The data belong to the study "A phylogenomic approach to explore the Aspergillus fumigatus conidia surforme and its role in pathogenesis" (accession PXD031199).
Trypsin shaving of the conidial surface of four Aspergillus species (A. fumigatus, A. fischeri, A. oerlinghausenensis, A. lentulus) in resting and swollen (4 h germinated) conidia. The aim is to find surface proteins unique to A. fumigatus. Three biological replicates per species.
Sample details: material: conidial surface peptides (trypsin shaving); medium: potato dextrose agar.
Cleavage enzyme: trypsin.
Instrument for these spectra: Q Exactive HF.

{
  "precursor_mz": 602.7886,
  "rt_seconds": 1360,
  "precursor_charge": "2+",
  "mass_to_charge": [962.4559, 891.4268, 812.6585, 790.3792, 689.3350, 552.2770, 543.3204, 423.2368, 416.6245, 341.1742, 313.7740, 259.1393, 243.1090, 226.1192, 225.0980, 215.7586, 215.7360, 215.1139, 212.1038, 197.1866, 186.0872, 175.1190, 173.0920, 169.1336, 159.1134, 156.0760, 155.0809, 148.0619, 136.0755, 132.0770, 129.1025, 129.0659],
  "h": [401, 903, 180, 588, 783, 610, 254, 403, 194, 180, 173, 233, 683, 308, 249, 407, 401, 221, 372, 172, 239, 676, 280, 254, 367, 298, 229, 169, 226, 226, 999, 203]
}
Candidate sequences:
1) GGQATTHEFTR (99%)
Mods: none
Elemental formula: C50H77N17O18
Precursor mass error: -0.5 ppm
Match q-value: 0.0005
Neutral mass: 1203.563 Da
Peptide ends: one end was not made by the enzyme
Residues whose order the peaks leave open: G1-Q3, F9-T10
Matched peaks: {"175.1190": "y1", "423.2368": "y3", "552.2770": "y4", "689.3350": "y5", "790.3792": "y6", "891.4268": "y7", "962.4559": "y8", "243.1090": "b3", "259.1393": "y2-NH3", "225.0980": "b3-H2O", "215.1139": "a3", "155.0809": "int. AT-H2O", "173.0920": "int. AT", "186.0872": "int. GQ"}